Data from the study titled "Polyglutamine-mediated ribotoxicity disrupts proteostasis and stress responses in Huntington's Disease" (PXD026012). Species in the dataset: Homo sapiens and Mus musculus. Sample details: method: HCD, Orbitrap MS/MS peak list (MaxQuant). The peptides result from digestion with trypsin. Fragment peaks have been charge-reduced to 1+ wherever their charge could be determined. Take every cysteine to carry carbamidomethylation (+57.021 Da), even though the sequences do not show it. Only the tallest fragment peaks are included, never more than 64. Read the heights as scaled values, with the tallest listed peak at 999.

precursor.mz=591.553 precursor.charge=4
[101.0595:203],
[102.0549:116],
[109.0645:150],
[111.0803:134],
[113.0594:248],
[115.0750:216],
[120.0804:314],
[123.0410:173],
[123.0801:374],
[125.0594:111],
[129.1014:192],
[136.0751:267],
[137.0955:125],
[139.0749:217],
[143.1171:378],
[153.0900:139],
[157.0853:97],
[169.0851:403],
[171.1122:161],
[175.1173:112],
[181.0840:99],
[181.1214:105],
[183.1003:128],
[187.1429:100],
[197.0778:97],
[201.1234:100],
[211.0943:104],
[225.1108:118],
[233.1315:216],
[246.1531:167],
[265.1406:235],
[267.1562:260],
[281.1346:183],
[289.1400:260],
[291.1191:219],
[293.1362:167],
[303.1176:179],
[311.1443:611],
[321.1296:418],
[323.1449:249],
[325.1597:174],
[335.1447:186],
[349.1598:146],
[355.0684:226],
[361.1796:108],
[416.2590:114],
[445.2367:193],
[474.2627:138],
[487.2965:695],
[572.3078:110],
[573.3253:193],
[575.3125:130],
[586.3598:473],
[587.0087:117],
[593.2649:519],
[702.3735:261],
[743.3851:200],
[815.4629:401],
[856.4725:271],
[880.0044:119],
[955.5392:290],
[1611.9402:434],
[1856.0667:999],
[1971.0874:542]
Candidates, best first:
* M(+15.99)LPTIIADNAGYDSADLVAQLR 60%
* none of these 40%
Marked peaks:
136.0751 immonium Y
175.1173 y1
233.1315 a2
416.2590 y3
487.2965 y4
572.3078 b5
586.3598 y5